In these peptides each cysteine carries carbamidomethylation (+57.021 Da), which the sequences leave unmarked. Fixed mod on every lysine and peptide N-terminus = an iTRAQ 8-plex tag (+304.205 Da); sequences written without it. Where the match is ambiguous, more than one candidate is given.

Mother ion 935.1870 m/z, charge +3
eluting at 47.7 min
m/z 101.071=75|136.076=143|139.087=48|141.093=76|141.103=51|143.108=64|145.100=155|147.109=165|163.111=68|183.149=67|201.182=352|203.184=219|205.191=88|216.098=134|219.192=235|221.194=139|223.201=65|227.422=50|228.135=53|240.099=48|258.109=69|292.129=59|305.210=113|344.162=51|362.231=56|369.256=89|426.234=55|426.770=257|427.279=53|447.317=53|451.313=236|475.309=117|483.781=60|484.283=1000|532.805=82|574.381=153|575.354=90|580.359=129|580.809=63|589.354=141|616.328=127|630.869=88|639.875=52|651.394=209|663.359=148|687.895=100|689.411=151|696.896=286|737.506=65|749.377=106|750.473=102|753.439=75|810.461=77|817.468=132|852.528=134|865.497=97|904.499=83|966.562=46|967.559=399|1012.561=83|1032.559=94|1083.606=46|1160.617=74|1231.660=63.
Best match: KDDPLTNLNTAFDVAEK
Certainty: 99%
Mods: only the fixed ones | Molecular formula: C103[13C]21H203N30[15N]3O39 | Intensity explained: 50% | Bonds covered: 16 of 16 | Order not fixed by the main ion series: none
Fragment matches: internal TN (216.098), cleaved tag (305.210), b1 2+ (369.256), internal PLTN (426.234), b2 2+ (426.770), y1 (451.313), b3 2+ (484.283), b4 2+ (532.805), y2 (580.359), b5 2+ (589.354), b6-H2O 2+ (630.869), b6 2+ (639.875), y3 (651.394), b7-H2O 2+ (687.895), b7 2+ (696.896), b1 (737.506), y4 (750.473), b8 2+ (753.439), b9 2+ (810.461), b2 (852.528), y5 (865.497), b3 (967.559), y6 (1012.561), y7 (1083.606)

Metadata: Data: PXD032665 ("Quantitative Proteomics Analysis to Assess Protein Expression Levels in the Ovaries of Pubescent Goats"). Source species: Capra hircus. The proteins were cleaved with trypsin. Run on Q Exactive HF.